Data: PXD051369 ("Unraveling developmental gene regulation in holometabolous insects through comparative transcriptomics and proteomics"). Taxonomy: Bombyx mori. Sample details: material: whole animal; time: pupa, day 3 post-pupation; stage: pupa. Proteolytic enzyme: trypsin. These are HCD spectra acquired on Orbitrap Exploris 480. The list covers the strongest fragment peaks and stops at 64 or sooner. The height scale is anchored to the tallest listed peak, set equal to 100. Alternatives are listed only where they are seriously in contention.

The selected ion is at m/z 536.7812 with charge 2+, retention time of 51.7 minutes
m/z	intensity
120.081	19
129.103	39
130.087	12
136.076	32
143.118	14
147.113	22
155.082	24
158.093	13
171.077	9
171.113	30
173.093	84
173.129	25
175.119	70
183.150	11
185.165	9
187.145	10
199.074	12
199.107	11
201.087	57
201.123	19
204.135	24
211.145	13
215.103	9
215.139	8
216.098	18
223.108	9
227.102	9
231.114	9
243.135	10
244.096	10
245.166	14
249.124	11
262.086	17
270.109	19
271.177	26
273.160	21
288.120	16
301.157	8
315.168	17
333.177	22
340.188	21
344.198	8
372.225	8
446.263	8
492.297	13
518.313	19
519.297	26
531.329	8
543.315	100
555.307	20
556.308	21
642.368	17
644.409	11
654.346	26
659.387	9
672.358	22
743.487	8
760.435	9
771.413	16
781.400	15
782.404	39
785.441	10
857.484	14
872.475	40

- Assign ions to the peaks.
  147.113  y1
204.135  y2
333.177  y3
446.263  y4
543.315  y5
672.358  y6
785.441  y7
872.475  y8
201.087  b2
288.120  b3
129.103  y1-H2O
130.087  y1-NH3
315.168  y3-H2O
654.346  y6-H2O
270.109  b3-H2O
173.093  a2
340.188  int. LEP

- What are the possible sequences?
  {"AESLEPLEGK": "very high, 99%"}
Further peaks fit a co-eluting peptide: LTPTQSVGLR, 2+, precursor 536.31. Ions: y1 175.119, b2 215.139, y5 531.329, y6 659.387, y7 760.435, y8 857.484